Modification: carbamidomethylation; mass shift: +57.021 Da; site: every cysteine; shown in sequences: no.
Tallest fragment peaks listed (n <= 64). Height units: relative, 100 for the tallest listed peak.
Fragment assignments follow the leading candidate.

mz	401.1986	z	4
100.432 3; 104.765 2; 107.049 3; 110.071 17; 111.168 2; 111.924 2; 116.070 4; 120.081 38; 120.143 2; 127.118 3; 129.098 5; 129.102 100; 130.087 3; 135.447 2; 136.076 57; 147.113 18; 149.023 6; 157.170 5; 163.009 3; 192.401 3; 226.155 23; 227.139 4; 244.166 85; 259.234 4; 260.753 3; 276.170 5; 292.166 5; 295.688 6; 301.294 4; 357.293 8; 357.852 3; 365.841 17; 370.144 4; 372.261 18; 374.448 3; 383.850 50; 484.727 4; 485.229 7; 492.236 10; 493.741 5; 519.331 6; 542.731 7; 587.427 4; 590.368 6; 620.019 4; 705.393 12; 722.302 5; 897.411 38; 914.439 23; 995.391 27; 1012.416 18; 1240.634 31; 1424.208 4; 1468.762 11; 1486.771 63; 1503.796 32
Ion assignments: 147.11 [y1], 244.17 [y2], 372.26 [y3], 519.33 [y4], 590.37 [y5], 295.69 [y5(2+)], 705.39 [y6], 292.17 [b2], 1012.42 [b8], 129.10 [y1-18], 130.09 [y1-17], 226.16 [y2-18], 227.14 [y2-17], 914.44 [b8-98], 995.39 [b8-17], 276.17 [internal FK], 110.07 [imm. H], 120.08 [imm. F], 136.08 [imm. Y]
Putative peptide: KYS(+79.97)TSHLDAFKPK
Confidence: 50%
Competing matches: KYSTS(+79.97)HLDAFKPK (confidence 35%); KYST(+79.97)SHLDAFKPK (confidence 15%)
The doubt is over which residue is modified.
Source protein: Uncharacterized protein (A0A913XAP5) | Taxon: Exaiptasia diaphana | Neutral mass: 1600.765 Da

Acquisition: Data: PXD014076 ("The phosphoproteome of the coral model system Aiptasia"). Derived from Exaiptasia diaphana. Urea lysis, FASP trypsin/Lys-C digestion, high pH reversed-phase fractionation, TiO2 phosphopeptide enrichment, nanoLC on C18 with Q Exactive HF (DDA) or Orbitrap Fusion Lumos (DIA). Experimental condition: material: whole anemones; extract: TiO2 phosphopeptide enrichment after high pH fractionation. Digest: trypsin. Where isotope peaks gave a fragment's charge, it was converted to its singly charged m/z.